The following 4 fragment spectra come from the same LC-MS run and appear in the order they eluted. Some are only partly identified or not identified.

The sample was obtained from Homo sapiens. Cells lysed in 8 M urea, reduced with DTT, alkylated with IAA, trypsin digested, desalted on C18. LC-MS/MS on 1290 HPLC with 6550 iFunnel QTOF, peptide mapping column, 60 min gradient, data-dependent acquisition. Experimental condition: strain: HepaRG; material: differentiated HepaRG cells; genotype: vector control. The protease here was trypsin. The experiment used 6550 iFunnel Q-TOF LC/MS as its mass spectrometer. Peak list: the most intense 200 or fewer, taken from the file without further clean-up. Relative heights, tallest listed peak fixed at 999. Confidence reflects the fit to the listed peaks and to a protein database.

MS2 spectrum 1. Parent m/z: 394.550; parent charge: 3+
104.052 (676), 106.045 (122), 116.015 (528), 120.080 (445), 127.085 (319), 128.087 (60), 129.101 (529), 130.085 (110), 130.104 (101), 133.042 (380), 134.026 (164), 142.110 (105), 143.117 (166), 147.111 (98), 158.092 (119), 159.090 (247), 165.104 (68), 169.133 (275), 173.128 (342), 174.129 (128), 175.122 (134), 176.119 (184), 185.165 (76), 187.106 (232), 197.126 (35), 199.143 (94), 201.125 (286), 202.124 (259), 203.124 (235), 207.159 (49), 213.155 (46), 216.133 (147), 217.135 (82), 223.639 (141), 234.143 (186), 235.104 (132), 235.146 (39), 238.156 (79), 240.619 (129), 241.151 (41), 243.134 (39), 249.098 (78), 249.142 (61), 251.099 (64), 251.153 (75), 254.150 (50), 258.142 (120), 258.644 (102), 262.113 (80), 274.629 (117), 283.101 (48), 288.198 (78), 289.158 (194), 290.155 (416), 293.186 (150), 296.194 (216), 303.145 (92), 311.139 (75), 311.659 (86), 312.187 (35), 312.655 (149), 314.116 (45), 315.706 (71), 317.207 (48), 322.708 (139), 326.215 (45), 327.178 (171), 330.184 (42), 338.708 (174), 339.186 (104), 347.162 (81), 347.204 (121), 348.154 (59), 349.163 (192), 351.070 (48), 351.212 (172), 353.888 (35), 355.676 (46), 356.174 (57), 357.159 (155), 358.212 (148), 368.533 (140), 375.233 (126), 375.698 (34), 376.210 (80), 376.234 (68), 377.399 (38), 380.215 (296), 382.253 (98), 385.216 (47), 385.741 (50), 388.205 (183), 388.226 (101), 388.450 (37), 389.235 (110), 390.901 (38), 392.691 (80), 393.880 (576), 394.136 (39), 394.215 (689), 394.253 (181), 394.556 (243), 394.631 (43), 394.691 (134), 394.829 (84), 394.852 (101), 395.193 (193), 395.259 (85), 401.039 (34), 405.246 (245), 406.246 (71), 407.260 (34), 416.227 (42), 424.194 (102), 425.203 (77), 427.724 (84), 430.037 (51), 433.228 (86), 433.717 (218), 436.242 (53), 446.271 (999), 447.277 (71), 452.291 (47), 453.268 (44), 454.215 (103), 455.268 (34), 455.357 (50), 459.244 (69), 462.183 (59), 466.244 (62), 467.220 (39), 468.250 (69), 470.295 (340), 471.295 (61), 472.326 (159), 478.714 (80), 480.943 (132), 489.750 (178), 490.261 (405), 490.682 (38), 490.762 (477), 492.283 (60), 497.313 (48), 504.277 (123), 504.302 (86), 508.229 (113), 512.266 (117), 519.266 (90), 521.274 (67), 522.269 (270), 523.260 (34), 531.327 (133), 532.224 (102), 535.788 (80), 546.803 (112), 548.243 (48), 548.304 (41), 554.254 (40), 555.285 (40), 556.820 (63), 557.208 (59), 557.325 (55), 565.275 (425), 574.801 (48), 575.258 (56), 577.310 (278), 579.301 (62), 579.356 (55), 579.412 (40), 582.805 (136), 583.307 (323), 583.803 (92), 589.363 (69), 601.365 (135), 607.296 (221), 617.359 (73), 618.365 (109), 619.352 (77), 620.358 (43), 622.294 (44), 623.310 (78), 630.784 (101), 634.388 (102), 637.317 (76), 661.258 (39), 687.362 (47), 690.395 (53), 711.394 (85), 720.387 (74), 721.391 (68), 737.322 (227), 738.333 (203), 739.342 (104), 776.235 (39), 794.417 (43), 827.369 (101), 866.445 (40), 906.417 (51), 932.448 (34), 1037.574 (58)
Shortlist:
  KLLDFC[Carbamidomethyl]K[Carbamyl]SK (very likely)
PTMs: carbamidomethylation on C6 and carbamylation on K7; Elemental formula: C52H88N14O15S; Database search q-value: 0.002
Annotated peaks:
| m/z | ion |
|---|---|
| 120.080 | immonium F |
| 129.101 | y1-H2O |
| 130.085 | y1-NH3 |
| 130.104 | y1-H2O iso1 |
| 133.042 | immonium C(cam) |
| 147.111 | y1 |
| 169.133 | b3-H2O²⁺ |
| 203.124 | y3²⁺ |
| 216.133 | y2-H2O |
| 234.143 | y2 |
| 235.146 | y2 iso1 |
| 274.629 | y4-NH3²⁺ |
| 348.154 | y5-NH3²⁺ |
| 405.246 | y3 |
| 406.246 | y3 iso1 |
| 452.291 | b4-H2O |
| 453.268 | b4-NH3 |
| 466.244 | b7-NH3²⁺ |
| 470.295 | b4 |
| 471.295 | b4 iso1 |
| 548.243 | y4-NH3 |
| 565.275 | y4 |
| 617.359 | b5 |
| 827.369 | y6 |

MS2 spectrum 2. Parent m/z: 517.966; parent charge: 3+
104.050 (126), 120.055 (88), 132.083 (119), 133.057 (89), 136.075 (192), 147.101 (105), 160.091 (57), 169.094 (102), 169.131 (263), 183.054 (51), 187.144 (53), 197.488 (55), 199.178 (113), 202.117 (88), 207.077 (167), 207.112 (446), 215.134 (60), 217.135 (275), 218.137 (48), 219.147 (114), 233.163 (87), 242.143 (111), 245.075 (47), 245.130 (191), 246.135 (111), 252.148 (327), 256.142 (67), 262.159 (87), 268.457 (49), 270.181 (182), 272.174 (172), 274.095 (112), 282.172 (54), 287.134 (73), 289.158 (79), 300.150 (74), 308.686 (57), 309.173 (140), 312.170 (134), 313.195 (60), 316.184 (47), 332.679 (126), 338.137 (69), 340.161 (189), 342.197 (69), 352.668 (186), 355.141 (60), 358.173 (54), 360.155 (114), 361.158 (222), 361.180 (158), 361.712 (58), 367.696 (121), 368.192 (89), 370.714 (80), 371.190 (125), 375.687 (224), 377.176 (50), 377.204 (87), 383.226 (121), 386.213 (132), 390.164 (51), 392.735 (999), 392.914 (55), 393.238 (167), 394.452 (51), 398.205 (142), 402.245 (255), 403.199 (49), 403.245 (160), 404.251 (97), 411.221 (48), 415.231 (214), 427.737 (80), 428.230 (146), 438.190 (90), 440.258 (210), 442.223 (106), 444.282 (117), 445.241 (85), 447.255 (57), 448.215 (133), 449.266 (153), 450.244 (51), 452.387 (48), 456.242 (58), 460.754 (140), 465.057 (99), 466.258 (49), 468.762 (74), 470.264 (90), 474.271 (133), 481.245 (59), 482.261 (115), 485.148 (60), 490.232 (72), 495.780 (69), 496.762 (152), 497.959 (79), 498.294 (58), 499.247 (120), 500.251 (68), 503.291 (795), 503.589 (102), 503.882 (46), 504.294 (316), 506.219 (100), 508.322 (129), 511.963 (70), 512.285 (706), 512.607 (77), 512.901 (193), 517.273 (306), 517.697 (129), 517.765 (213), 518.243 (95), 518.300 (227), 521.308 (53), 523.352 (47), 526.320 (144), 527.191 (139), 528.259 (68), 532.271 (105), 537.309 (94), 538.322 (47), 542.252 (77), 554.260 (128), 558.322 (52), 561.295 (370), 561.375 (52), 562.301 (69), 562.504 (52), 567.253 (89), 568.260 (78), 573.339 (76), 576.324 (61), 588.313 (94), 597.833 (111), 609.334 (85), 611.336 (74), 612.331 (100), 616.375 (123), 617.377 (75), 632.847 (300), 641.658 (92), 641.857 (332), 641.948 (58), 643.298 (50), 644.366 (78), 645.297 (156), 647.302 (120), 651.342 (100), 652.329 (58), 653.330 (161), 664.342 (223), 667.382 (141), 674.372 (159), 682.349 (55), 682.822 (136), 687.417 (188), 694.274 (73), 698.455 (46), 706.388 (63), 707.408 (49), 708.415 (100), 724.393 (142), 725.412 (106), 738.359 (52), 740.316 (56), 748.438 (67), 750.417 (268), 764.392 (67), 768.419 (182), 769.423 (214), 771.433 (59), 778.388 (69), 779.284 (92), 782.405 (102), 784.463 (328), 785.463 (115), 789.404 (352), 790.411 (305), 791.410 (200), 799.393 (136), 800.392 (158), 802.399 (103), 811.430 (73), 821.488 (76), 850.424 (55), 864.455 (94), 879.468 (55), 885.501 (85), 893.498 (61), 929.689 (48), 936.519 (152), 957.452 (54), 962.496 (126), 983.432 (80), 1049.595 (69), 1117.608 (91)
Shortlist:
  VGIPK[Carbamyl]ETPALTINR (likely)
Annotated peaks:
| m/z | ion |
|---|---|
| 252.148 | y4²⁺ |
| 270.181 | b3 |
| 289.158 | y2 |
| 308.686 | y5²⁺ |
| 383.226 | TPAL internal |
| 392.735 | y7²⁺ |
| 393.238 | y7²⁺ iso1 |
| 398.205 | PK[Carbamyl]E internal |
| 402.245 | y3 |
| 468.762 | b9²⁺ |
| 499.247 | PK[Carbamyl]ET internal |
| 500.251 | PK[Carbamyl]ET internal iso1 |
| 503.291 | y4 |
| 504.294 | y4 iso1 |
| 511.963 | prec-H2O³⁺ |
| 512.285 | prec-NH3³⁺ |
| 521.308 | b5-NH3 |
| 616.375 | y5 |
| 617.377 | y5 iso1 |
| 632.847 | y11-H2O²⁺ |
| 641.857 | y11²⁺ |
| 667.382 | b6 |
| 687.417 | y6 |
| 750.417 | b7-H2O |
| 768.419 | b7 |
| 784.463 | y7 |
| 785.463 | y7 iso1 |
| 885.501 | y8 |
| 936.519 | b9 |
| 1049.595 | b10 |

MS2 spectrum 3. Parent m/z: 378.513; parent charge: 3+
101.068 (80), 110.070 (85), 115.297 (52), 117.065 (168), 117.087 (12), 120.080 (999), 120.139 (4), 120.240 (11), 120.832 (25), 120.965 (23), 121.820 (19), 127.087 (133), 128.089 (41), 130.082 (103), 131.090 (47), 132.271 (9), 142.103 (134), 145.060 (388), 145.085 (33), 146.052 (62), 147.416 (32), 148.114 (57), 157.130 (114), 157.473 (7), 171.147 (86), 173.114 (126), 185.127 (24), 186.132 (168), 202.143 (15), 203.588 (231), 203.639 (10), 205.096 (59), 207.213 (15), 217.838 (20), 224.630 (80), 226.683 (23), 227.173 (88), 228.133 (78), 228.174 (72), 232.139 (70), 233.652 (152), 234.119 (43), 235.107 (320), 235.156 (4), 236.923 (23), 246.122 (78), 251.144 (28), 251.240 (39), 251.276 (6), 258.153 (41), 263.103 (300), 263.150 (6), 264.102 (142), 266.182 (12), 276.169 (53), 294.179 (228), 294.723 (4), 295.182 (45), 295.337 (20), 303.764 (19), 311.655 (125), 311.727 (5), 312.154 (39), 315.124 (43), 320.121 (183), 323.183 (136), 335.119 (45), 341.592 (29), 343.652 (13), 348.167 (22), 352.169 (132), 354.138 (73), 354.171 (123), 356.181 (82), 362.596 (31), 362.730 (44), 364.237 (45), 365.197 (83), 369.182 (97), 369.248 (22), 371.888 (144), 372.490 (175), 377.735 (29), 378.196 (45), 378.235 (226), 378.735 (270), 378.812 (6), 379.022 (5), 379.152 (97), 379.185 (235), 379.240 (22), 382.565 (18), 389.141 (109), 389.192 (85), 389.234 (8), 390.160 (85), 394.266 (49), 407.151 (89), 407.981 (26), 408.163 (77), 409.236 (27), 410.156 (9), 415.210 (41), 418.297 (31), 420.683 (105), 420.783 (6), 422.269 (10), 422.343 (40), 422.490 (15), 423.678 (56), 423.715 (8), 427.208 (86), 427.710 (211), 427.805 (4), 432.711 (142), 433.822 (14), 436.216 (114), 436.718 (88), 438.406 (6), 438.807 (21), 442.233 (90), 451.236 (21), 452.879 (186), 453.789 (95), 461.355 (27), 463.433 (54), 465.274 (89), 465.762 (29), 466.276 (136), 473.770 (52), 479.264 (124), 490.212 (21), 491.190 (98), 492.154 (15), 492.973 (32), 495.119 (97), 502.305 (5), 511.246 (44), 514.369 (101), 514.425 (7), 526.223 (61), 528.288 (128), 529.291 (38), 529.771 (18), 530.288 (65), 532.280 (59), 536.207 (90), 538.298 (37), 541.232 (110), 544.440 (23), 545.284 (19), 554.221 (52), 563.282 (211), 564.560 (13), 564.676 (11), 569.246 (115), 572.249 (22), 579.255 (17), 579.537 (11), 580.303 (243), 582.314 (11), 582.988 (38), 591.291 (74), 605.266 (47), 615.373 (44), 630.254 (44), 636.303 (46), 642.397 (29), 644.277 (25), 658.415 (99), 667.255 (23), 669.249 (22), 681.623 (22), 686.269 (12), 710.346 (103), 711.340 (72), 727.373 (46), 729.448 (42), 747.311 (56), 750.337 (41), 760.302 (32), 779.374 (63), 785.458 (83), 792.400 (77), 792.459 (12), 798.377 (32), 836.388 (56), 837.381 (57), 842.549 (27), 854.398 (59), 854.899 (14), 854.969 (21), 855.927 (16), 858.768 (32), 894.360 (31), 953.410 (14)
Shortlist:
  DFGSFDK[Carbamyl]FK (very likely)
PTMs: carbamylation on K7; Elemental formula: C53H72N12O16; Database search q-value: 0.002; Species: Homo sapiens
Annotated peaks:
| m/z | ion |
|---|---|
| 120.080 | immonium F |
| 224.630 | y3-NH3²⁺ |
| 235.107 | a2 |
| 263.103 | b2 |
| 276.169 | y2-H2O |
| 294.179 | y2 |
| 295.182 | y2 iso1 |
| 320.121 | b3 |
| 389.141 | b4-H2O |
| 407.151 | b4 |
| 420.683 | b7²⁺ |
| 427.208 | y7-H2O²⁺ |
| 427.710 | y7-NH3²⁺ |
| 436.216 | y7²⁺ |
| 436.718 | y7²⁺ iso1 |
| 465.274 | y3 |
| 526.223 | a5 |
| 536.207 | b5-H2O |
| 554.221 | b5 |
| 563.282 | y4-NH3 |
| 580.303 | y4 |
| 669.249 | b6 |
| 710.346 | y5-NH3 |
| 727.373 | y5 |
| 854.398 | y7-NH3 |

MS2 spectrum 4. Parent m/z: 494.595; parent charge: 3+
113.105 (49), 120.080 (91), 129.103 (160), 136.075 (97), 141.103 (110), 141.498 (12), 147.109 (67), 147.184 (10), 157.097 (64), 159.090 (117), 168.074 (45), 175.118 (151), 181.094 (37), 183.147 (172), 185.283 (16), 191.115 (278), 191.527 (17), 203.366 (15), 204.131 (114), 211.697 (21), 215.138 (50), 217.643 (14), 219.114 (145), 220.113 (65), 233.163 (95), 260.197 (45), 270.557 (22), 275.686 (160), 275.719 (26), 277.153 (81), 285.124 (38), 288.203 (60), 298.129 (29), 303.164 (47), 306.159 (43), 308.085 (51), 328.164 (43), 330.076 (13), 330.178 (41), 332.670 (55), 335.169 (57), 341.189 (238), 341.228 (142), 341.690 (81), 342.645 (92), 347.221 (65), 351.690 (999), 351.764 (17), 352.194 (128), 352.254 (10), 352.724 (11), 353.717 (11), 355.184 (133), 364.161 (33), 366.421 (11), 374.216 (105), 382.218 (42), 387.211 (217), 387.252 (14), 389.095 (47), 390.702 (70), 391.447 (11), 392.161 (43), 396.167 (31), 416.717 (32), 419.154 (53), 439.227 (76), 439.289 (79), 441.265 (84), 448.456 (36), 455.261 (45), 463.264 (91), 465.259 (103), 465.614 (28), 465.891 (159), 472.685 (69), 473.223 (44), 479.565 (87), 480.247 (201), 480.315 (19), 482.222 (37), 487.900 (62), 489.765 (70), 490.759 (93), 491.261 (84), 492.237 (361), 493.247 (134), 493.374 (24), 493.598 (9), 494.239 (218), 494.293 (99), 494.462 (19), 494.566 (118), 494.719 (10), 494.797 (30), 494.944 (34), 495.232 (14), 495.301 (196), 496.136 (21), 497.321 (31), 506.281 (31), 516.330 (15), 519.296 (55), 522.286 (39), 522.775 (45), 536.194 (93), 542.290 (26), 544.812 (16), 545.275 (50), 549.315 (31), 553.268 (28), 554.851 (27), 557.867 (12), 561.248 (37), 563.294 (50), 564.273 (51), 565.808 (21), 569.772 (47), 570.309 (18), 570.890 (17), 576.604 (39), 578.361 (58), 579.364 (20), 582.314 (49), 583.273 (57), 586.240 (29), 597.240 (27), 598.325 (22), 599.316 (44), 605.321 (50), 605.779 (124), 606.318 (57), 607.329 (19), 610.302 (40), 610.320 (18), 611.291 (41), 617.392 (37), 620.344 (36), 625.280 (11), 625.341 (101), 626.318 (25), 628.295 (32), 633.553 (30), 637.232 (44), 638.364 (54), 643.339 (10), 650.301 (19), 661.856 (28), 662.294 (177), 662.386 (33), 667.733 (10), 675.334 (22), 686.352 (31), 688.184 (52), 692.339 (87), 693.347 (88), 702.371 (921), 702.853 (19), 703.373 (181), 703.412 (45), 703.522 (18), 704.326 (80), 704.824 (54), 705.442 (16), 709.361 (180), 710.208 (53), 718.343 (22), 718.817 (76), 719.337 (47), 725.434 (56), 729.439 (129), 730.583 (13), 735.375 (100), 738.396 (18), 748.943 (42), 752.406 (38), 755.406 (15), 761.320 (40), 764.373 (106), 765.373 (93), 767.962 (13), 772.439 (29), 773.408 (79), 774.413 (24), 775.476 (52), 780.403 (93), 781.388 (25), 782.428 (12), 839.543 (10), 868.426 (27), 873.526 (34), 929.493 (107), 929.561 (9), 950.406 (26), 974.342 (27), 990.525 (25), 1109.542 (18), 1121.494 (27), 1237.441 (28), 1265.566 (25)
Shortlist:
  AFYK[Carbamyl]GVAPLWMR (toss-up)
  [Carbamyl]-AFYKGVAPLWMR (long shot)
Positional isomers that this scan does not fully resolve.
Annotated peaks under the best match:
| m/z | ion |
|---|---|
| 120.080 | immonium F |
| 129.103 | GV-CO internal |
| 136.075 | immonium Y |
| 157.097 | GV internal |
| 159.090 | immonium W |
| 175.118 | y1 |
| 191.115 | a2 |
| 219.114 | b2 |
| 303.164 | y4²⁺ |
| 306.159 | y2 |
| 335.169 | YK[Carbamyl] internal |
| 351.690 | y5²⁺ |
| 352.194 | y5²⁺ iso1 |
| 355.184 | b6²⁺ |
| 364.161 | b3-H2O |
| 387.211 | y6²⁺ |
| 390.702 | b7²⁺ |
| 439.227 | b8²⁺ |
| 465.259 | y8²⁺ |
| 491.261 | YK[Carbamyl]GV internal |
| 492.237 | y3 |
| 542.290 | y9-NH3²⁺ |
| 553.268 | b4 |
| 605.321 | y4 |
| 610.302 | b5 |
| 692.339 | b6-NH3 |
| 702.371 | y5 |
| 703.373 | y5 iso1 |
| 709.361 | b6 |
| 752.406 | a7 |
| 773.408 | y6 |
| 774.413 | y6 iso1 |
| 780.403 | b7 |
| 929.493 | y8 |
| 990.525 | b9 |